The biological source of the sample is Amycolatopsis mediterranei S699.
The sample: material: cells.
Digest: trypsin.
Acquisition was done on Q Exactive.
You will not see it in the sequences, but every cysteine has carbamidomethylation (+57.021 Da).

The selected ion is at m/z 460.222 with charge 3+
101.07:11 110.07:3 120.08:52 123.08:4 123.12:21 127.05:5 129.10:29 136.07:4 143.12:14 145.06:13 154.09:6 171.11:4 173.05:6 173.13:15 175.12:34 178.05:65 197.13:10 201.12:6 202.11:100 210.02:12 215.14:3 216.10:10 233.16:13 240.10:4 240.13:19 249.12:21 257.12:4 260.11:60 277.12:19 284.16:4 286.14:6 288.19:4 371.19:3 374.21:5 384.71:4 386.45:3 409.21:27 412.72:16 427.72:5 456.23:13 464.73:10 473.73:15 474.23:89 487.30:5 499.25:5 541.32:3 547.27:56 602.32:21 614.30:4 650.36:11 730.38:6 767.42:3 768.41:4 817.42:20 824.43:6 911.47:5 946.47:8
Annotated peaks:
ion	m/z
y1	175.12
y4	474.23
y5	602.32
y6	730.38
y7	817.42
y7^2	409.21
y8	946.47
y8^2	473.73
y9^2	547.27
b2	173.05
b3	286.14
y8-H2O^2	464.73
a2	145.06
Imm-Q	101.07
Imm-F	120.08
Potential peptides: {"DGLFESQKPSDR": "90%"}
Modified residues: none | Formula: C58H91N17O22 | Calculated monoisotopic mass: 1377.6525 Da | Intensity explained: 40% | Bonds covered: 8 of 11 | Measured neutral mass: 1377.644 Da